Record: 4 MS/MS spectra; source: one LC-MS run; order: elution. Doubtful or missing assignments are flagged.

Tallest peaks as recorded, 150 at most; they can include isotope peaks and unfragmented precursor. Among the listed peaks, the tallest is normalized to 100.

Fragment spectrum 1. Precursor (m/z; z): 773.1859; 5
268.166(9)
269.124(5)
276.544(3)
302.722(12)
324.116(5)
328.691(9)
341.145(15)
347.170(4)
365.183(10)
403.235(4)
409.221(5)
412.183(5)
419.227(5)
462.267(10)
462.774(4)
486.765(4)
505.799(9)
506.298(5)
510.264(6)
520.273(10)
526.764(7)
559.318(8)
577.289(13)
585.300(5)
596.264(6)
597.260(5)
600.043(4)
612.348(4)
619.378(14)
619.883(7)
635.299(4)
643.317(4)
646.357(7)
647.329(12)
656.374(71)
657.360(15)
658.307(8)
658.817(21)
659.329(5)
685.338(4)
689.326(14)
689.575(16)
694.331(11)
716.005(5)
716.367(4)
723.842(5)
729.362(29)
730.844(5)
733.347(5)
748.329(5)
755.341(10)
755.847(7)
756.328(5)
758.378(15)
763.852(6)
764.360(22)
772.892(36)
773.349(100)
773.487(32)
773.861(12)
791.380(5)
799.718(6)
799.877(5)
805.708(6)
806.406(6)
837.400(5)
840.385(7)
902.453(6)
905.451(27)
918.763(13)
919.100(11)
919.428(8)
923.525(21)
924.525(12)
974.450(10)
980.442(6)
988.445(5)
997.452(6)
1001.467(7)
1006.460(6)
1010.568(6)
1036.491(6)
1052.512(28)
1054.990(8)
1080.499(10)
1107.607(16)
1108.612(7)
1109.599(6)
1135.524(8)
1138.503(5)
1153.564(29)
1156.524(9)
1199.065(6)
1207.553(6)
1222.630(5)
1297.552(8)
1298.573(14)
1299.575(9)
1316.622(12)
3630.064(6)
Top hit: HVTATHPDELTTASHPQPTHPSAPQDPSPAVPSTPVR selected as M+1
Match confidence: 0.70
Alternatives: HVTATHPDELTTASHPQ[Deamidated]PTHPSAPQDPSPAVPSTPVR, probability 0.10; HVTATHPDELTTASHPQPTHPSAPQ[Deamidated]DPSPAVPSTPVR, probability 0.05
Peak labels (first sequence): 559.318 is y5+ | 656.374 is y6+ | 328.691 is y6++ | 923.525 is y9+ | 462.267 is y9++ | 1010.568 is y10+ | 1107.607 is y11+ | 1222.630 is y12+ | 409.221 is b4+ | 510.264 is b5+ | 647.329 is b6+ | 988.445 is b9+ | 799.877 is b15++ | 1207.553 is b23++ | 918.763 is b26+++ | 643.317 is b12-H2O++ | 1199.065 is b23-NH3++ | 268.166 is internal-PAV | 341.145 is internal-PQD | 412.183 is internal-APQD | 596.264 is internal-PSAPQD | 919.100 is b26+++ 13C | 919.428 is b26+++ 13C2 | 924.525 is y9+ 13C | 1108.612 is y11+ 13C

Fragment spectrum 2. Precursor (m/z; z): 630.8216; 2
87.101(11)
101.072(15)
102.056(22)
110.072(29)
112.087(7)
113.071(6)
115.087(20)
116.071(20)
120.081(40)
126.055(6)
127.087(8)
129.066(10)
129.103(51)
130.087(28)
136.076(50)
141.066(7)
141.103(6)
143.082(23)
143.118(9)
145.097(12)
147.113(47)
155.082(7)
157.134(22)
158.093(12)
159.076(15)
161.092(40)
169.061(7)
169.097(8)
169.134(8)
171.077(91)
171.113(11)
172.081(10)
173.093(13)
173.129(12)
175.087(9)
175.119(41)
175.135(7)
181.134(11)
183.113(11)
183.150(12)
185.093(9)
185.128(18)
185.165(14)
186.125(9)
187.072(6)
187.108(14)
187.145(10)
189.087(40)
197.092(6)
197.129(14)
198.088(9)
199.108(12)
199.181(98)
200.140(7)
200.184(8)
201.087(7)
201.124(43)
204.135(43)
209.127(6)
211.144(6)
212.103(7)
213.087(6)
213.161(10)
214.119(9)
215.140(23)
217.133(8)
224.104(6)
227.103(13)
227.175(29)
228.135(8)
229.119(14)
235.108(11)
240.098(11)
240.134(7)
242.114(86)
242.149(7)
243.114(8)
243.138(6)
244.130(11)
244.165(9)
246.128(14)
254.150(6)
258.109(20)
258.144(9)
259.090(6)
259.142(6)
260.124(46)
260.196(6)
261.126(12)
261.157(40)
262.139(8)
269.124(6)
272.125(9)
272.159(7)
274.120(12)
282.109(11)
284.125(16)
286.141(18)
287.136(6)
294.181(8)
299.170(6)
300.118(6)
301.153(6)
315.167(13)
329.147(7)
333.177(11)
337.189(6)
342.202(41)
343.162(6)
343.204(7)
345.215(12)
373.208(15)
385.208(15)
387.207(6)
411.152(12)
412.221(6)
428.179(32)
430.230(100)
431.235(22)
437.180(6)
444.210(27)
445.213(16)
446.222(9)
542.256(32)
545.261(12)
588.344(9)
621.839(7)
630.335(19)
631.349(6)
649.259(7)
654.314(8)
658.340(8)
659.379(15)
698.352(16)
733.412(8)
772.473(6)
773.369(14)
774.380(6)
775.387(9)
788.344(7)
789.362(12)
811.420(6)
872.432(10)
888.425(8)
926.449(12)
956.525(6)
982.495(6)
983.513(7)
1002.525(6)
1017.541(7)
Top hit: no confident match

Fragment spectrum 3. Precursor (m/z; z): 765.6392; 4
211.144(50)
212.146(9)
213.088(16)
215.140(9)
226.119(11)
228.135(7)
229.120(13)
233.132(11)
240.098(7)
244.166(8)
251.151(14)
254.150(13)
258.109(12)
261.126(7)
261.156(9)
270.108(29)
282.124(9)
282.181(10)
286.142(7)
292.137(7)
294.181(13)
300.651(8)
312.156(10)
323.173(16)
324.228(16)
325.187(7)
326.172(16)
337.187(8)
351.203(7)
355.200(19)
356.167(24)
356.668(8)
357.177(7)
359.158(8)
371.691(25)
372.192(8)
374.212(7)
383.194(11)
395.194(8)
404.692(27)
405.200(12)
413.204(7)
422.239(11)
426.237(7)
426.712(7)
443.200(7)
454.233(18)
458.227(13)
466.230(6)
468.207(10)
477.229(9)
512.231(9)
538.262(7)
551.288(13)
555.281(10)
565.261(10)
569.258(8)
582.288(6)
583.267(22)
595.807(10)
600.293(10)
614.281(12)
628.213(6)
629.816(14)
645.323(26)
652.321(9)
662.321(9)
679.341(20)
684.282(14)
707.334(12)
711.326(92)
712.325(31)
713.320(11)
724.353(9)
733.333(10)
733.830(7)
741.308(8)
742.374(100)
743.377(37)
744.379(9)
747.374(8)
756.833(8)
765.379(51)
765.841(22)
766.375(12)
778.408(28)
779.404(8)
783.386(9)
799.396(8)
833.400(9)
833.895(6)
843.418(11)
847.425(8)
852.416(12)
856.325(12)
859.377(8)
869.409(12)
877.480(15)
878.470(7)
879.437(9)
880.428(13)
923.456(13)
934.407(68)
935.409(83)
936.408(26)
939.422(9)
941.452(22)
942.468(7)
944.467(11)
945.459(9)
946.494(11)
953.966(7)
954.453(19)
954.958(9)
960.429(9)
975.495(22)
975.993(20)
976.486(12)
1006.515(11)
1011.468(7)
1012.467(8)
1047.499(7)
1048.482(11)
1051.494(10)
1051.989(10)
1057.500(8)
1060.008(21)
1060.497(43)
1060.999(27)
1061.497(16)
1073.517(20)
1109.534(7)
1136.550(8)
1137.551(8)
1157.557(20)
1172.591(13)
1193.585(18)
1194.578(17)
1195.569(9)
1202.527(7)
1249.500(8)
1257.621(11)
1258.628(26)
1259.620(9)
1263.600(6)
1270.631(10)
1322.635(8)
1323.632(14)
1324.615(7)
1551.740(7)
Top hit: VTEQPVESAPAPPQVEQVVETTPPASENK selected as M+1
Match confidence: 0.90
Mods: none
Peak labels: 261.156 is y2+ | 477.229 is y4+ | 645.323 is y6+ | 742.374 is y7+ | 371.691 is y7++ | 843.418 is y8+ | 944.467 is y9+ | 1073.517 is y10+ | 1172.591 is y11+ | 975.495 is y18++ | 458.227 is b4+ | 555.281 is b5+ | 783.386 is b7+ | 941.452 is b9+ | 1109.534 is b11+ | 724.353 is y7-H2O+ | 413.204 is y8-H2O++ | 312.156 is b3-H2O+ | 538.262 is b5-NH3+ | 852.416 is b8-H2O+ | 923.456 is b9-H2O+ | 323.173 is internal-PPQ | 325.187 is internal-QPV | 326.172 is internal-PVE | 337.187 is internal-APAP | 357.177 is internal-QVE | 359.158 is internal-TEQ | 422.239 is internal-PPQV | 454.233 is internal-EQPV | 582.288 is internal-PQVEQ | 679.341 is internal-PPQVEQ | 372.192 is y7++ 13C | 743.377 is y7+ 13C | 744.379 is y7+ 13C2 | 975.993 is y18++ 13C

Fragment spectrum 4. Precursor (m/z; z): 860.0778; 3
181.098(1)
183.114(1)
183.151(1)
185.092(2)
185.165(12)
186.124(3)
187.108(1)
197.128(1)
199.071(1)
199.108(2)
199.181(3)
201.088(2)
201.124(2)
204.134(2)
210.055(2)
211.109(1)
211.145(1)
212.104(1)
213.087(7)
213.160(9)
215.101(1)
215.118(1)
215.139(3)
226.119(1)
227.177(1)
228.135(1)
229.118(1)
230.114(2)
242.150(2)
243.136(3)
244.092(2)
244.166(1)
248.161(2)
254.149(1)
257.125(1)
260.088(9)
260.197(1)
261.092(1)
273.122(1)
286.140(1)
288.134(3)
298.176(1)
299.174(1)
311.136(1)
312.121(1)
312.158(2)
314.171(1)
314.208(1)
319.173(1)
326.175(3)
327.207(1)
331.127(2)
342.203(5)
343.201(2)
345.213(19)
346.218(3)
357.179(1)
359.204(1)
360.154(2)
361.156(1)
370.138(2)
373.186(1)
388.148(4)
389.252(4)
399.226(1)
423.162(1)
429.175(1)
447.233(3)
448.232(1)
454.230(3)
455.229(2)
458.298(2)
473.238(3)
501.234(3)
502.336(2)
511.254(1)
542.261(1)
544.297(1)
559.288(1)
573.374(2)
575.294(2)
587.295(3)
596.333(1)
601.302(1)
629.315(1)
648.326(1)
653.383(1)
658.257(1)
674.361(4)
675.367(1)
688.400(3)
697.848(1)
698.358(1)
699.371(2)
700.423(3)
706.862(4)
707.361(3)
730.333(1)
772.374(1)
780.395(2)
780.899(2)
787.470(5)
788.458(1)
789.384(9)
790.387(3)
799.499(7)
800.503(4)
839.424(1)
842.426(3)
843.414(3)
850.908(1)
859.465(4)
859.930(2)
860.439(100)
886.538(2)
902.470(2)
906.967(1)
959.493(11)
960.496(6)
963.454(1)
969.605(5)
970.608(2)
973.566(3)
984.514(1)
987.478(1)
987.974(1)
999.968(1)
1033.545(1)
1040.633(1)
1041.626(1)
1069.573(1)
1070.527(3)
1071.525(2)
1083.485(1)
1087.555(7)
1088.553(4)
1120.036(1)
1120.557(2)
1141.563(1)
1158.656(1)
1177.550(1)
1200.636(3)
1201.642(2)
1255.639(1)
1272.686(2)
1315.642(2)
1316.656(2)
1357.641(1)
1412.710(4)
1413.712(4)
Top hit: VLEAGGLDC[Carbamidomethyl]DM[Oxidation]ENANSVVDALK[Carbamidomethyl]GK
Match confidence: 0.70
Alternatives: VLEAGGLDC[Carbamidomethyl]DM[Oxidation]ENANSVVDALKGK[Carbamidomethyl], probability 0.05; none of these, probability 0.25
Peak labels (first sequence): 204.134 is y2+ | 389.252 is y3+ | 502.336 is y4+ | 573.374 is y5+ | 688.400 is y6+ | 787.470 is y7+ | 886.538 is y8+ | 973.566 is y9+ | 1158.656 is y11+ | 1272.686 is y12+ | 1083.485 is y20++ | 213.160 is b2+ | 342.203 is b3+ | 186.124 is y2-H2O+ | 187.108 is y2-NH3+ | 185.165 is a2+ | 314.208 is a3+

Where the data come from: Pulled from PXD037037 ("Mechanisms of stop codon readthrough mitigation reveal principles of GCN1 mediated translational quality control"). Species listed for the study: Caenorhabditis elegans and Homo sapiens. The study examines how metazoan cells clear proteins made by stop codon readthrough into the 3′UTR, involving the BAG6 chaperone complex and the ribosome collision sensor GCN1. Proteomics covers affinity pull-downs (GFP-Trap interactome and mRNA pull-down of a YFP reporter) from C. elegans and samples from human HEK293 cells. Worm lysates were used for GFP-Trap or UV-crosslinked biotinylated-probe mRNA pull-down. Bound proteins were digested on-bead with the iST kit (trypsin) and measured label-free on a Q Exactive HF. Peptides were generated by digestion with trypsin. Setup: Q Exactive HF, HCD.